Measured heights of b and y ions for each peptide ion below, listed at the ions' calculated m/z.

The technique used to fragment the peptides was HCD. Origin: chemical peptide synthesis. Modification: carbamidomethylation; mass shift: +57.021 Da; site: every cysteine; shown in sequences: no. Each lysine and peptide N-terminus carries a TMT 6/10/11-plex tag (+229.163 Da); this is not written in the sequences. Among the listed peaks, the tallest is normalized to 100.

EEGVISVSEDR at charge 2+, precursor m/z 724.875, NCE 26
175.119 <100> <y1>, 290.146 <63> <y2>, 1274.631 <41> <b10>, 757.429 <28> <b5>,
359.213 <27> <b1>, 488.255 <26> <b2>, 644.345 <24> <b4>, 1159.604 <24> <b9>,
961.495 <20> <y9>, 1090.537 <16> <y10>, 692.321 <12> <y6>, 805.405 <12> <y7>,
844.461 <12> <b6>, 943.530 <12> <b7>, 545.277 <7> <b3>, 506.221 <6> <y4>,
1030.562 <6> <b8>, 605.289 <3> <y5>, 904.473 <3> <y8>, 419.188 <2> <y3>

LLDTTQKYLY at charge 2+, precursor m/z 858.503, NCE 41
571.365 <100> <b3>, 343.254 <63> <b1>, 629.892 <33> <b7^2>, 456.338 <26> <b2>,
901.519 <23> <b6>, 672.413 <21> <b4>, 773.461 <20> <b5>, 711.424 <19> <b8^2>,
815.486 <18> <y4>, 1145.640 <11> <y7>, 943.545 <9> <y5>, 1044.593 <7> <y6>,
1260.667 <7> <y8>, 1373.751 <6> <y9>, 767.966 <5> <b9^2>

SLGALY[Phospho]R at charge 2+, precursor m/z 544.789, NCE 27
175.119 <100> <y1>, 671.429 <86> <b5>, 659.291 <71> <y5>, 430.286 <69> <b2>,
317.202 <60> <b1>, 914.459 <60> <b6>, 558.345 <49> <b4>, 772.375 <33> <y6>,
487.308 <32> <b3>, 531.233 <15> <y3>, 602.270 <15> <y4>, 418.149 <12> <y2>

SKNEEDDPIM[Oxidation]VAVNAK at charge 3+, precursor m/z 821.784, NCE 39
638.825 <100> <b7^2>, 561.356 <31> <y3>, 581.311 <31> <b6^2>, 376.276 <28> <y1>,
687.351 <23> <b8^2>, 447.313 <20> <y2>, 731.461 <20> <y5>, 660.424 <19> <y4>,
1276.642 <17> <b7>, 743.893 <10> <b9^2>, 459.276 <9> <b4^2>, 830.530 <8> <y6>,
1161.615 <8> <b6>, 523.798 <6> <b5^2>, 317.202 <4> <b1>, 394.755 <4> <b3^2>,
788.503 <4> <b3>, 817.411 <3> <b10^2>, 917.546 <3> <b4>, 1046.588 <3> <b5>,
337.734 <2> <b2^2>, 674.460 <2> <b2>, 1486.779 <2> <b9>, 545.828 <1> <y8^2>,
1373.695 <1> <b8>

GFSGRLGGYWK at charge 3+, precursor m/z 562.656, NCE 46
376.276 <100> <y1>, 562.355 <68> <y2>, 434.260 <34> <b2>, 287.192 <33> <b1>,
839.461 <32> <y5>, 521.292 <31> <b3>, 578.314 <30> <b4>, 782.440 <14> <y4>,
952.545 <14> <y6>, 367.711 <13> <b5^2>, 725.418 <13> <y3>, 481.274 <4> <b8^2>,
1124.605 <4> <b9>

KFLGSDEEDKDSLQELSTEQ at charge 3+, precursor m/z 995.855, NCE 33
147.076 <100> <y1>, 553.834 <51> <b6^2>, 976.533 <40> <b11^2>, 1205.141 <40> <b15^2>,
276.119 <28> <y2>, 740.390 <28> <b9^2>, 377.167 <23> <y3>, 1140.620 <21> <b14^2>,
464.199 <19> <y4>, 1076.591 <19> <b13^2>, 424.294 <16> <b3^2>, 587.428 <16> <b1>,
1020.049 <16> <b12^2>, 1261.683 <16> <b16^2>, 1106.661 <12> <b6>, 367.752 <9> <b2^2>,
618.355 <9> <b7^2>, 682.877 <9> <b8^2>, 452.805 <7> <b4^2>, 577.283 <7> <y5>,
734.497 <7> <b2>, 847.581 <7> <b3>, 919.019 <7> <b10^2>, 1305.199 <7> <b17^2>,
294.218 <5> <b1^2>, 496.321 <5> <b5^2>, 1479.773 <5> <b9>, 706.325 <2> <y6>

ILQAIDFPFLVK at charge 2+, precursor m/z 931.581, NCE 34
376.276 <100> <y1>, 832.549 <97> <y5>, 343.254 <91> <b1>, 979.618 <76> <y6>,
456.338 <52> <b2>, 475.344 <46> <y2>, 883.545 <44> <b6>, 1094.645 <36> <y7>,
588.428 <28> <y3>, 584.397 <25> <b3>, 655.434 <24> <b4>, 1207.729 <19> <y8>,
1278.766 <19> <y9>, 1030.613 <17> <b7>, 768.518 <14> <b5>, 735.497 <8> <y4>,
1519.909 <5> <y11>, 1274.735 <3> <b9>, 1387.819 <3> <b10>, 1406.824 <3> <y10>,
1486.887 <2> <b11>, 1127.666 <1> <b8>

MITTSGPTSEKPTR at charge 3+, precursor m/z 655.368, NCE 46
361.211 <100> <b1>, 474.295 <52> <b2>, 175.119 <48> <y1>, 575.342 <37> <b3>,
373.219 <31> <y3>, 676.390 <17> <b4>, 820.444 <16> <b6>, 730.477 <12> <y4>,
763.422 <12> <b5>, 365.742 <11> <y4^2>, 802.446 <8> <y13^2>, 946.552 <6> <y6>,
1288.706 <6> <y10>, 1047.600 <5> <y7>, 1201.674 <5> <y9>, 572.830 <4> <y8^2>,
1144.652 <4> <y8>, 1389.754 <4> <y11>, 276.167 <3> <y2>, 601.341 <3> <y9^2>,
745.904 <3> <y12^2>, 859.520 <3> <y5>, 1234.619 <3> <b10>, 1490.801 <3> <y12>,
473.780 <2> <y6^2>, 644.857 <2> <y10^2>, 695.380 <2> <y11^2>, 917.496 <2> <b7>,
1018.544 <2> <b8>, 1105.576 <1> <b9>

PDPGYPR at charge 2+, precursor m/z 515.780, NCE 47
589.309 <100> <y5>, 442.250 <59> <b2>, 175.119 <24> <y1>, 596.324 <17> <b4>,
272.172 <15> <y2>, 435.235 <3> <y3>, 492.257 <3> <y4>, 539.303 <3> <b3>,
327.223 <2> <b1>, 759.387 <2> <b5>

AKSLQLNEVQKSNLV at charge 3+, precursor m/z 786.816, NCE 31
671.908 <100> <b8^2>, 721.443 <63> <b9^2>, 493.824 <58> <b5^2>, 550.366 <47> <b6^2>,
607.387 <42> <b7^2>, 917.562 <37> <y6>, 785.472 <26> <b10^2>, 789.503 <26> <y5>,
429.794 <21> <b4^2>, 1016.630 <21> <y7>, 1259.716 <16> <y9>, 964.101 <11> <b11^2>,
986.640 <11> <b5>, 1145.673 <11> <y8>, 1372.800 <5> <y10>

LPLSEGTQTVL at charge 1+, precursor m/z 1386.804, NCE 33
343.254 <100> <b1>, 769.466 <37> <b5>, 553.391 <35> <b3>, 1156.641 <30> <b9>,
1055.593 <29> <b8>, 640.423 <24> <b4>, 1044.557 <22> <y10>, 927.535 <21> <b7>,
1255.710 <19> <b10>, 826.487 <17> <b6>, 440.307 <12> <b2>, 834.420 <1> <y8>